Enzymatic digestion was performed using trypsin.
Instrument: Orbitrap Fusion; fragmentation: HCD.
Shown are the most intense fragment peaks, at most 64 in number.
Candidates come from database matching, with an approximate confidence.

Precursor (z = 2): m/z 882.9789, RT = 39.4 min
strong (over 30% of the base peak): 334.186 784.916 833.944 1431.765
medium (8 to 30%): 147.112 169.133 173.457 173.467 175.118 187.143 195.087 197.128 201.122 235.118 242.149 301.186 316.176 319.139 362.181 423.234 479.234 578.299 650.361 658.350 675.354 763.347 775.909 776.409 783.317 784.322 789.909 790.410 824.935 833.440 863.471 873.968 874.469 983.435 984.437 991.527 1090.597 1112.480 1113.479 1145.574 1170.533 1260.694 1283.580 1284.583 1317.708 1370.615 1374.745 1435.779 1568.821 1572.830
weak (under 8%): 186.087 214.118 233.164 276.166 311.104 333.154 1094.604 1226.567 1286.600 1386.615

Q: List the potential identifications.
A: {"VPHGGGGIVQNVQVFTR": "secure, 99%"}

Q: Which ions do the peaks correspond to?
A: 169.13 is a2; 175.12 is y1; 195.09 is int HG; 197.13 is b2; 214.12 is int NV; 235.12 is int PH; 276.17 is y2; 316.18 is b3-H2O; 334.19 is b3; 423.23 is y3; 650.36 is y5; 675.35 is b8; 775.91 is y15-H2O^2; 776.41 is y15-NH3^2; 784.92 is y15^2; 824.94 is y16-NH3^2; 833.44 is y16^2; 833.94 is y16^2+i; 863.47 is y7; 873.97 is parent-H2O^2; 874.47 is parent-NH3^2; 991.53 is y8; 1090.60 is y9; 1260.69 is y11; 1374.75 is y13; 1431.77 is y14; 1568.82 is y15; 1572.83 is b16-H2O

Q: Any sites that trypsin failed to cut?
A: Zero.

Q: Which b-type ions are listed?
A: b2, b3 and b8.

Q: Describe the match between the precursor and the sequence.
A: Taking 882.9788 as the calculated m/z, the error equals +0.1 ppm.

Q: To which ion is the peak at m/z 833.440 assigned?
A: m/z: 833.440 | Ion: y16^2 | Description: the last 16 residues (PHGGGGIVQNVQVFTR), charge 2+